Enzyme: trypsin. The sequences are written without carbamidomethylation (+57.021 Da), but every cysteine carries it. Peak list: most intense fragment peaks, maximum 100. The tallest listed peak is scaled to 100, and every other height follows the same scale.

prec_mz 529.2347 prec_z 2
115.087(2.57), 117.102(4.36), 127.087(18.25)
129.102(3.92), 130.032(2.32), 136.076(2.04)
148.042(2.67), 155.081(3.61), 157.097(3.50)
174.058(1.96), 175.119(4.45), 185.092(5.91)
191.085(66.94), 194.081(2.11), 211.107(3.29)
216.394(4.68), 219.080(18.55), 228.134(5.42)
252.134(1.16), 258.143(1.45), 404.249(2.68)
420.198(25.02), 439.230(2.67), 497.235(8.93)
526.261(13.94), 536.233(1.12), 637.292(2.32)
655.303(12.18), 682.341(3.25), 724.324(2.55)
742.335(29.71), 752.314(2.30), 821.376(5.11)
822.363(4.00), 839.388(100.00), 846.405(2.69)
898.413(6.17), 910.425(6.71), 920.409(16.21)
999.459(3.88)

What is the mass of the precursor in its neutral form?
It comes to 1056.455 Da, via (m/z − 1.00728) × 2.

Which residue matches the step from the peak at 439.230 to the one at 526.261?
Subtraction gives 87.031, which matches the residue mass of serine (S) (87.032).

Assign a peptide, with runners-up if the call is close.
M[Oxidation]APSESYTR (prob. 0.99)

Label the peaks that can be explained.
- y7, 839.388
- a2, 191.085
- y6, 742.335
- y7 2+, 420.198
- b2, 219.080
- y4, 526.261
- y5, 655.303
- p-CH4SO 2+, 497.235
- y8, 910.425
- internal PS, 185.092
- y7-H2O, 821.376
- y1, 175.119
- y7-NH3, 822.363
- b2-CH4SO, 155.081
- internal PS-CO, 157.097
- y3, 439.230
- y6-H2O, 724.324
- y5-H2O, 637.292
- Imm-Y, 136.076
- b3-CH4SO, 252.134